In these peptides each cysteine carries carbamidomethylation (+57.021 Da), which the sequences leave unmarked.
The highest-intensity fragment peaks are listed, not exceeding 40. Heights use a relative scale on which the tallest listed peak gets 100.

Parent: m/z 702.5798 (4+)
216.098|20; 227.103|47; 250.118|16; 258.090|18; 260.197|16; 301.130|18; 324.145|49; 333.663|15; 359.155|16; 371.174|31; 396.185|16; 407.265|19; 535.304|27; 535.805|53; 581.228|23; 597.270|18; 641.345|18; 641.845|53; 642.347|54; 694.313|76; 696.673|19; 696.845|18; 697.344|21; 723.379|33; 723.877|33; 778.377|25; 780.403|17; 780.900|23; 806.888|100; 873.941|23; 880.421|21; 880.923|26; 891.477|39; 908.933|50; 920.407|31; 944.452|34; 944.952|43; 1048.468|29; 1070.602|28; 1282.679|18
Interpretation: WHPCLPEAGFGYEDEKGGPCIFLK
Estimated confidence: secure, 99%
Modified residues: only the fixed ones; Molecular formula: C129H183N31O36S2; Monoisotopic mass: 2806.2883 Da; Share of listed intensity explained: 61%; Cleavages seen: 13 of 23; Protein: Sodium/potassium-transporting ATPase subunit beta-2 (PSYICH_LOCUS624, A0A9P0CGP9); Protein positions: 166-189; Precursor neutral mass: 2806.290 Da
Fragment matches: 227.10 (internal-PE) | 258.09 (internal-PC) | 260.20 (y2) | 324.15 (b2) | 371.17 (internal-PCL) | 396.19 (b6(2+)) | 407.27 (y3) | 581.23 (b4) | 597.27 (internal-PCLPE) | 694.31 (b5) | 696.85 (y12(2+)) | 697.34 (y12(2+) isotope) | 778.38 (y13(2+)) | 806.89 (y14(2+)) | 880.42 (y15(2+)) | 880.92 (y15(2+) isotope) | 891.48 (y8) | 908.93 (y16(2+)) | 920.41 (b7) | 944.45 (y17(2+)) | 944.95 (y17(2+) isotope) | 1048.47 (b9)

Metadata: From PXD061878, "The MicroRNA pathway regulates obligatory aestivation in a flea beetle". Sample species: Psylliodes chrysocephalus. Conditions of this sample: material: whole body, adult females (pool of 4). For digestion, trypsin was used. Recorded with HCD fragmentation (instrument: Q Exactive).